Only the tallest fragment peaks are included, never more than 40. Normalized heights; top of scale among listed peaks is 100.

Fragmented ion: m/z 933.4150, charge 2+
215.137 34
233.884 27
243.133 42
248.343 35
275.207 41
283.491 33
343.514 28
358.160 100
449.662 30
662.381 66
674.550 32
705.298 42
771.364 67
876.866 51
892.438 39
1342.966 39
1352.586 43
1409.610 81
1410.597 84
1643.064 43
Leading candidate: IEDVGSDEEDDSGKDKK
Assignment confidence: 0.99
Formula: C74H120N20O36
Matched intensity: 56%
Cleavages seen: 8 of 16
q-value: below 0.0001
Order taken from the database: S6-E9, S12-D15
Assignments:
a2	215.137
b2	243.133
y2	275.207
b3	358.160
y6	662.381
y13++	705.298
y16++	876.866
y8	892.438
y12	1352.586
y13	1409.610

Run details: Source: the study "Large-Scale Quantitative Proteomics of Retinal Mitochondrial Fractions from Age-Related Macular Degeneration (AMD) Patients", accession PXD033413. The sample analysed here came from Homo sapiens. Proteolysis: trypsin. Instrument = Orbitrap Fusion Lumos.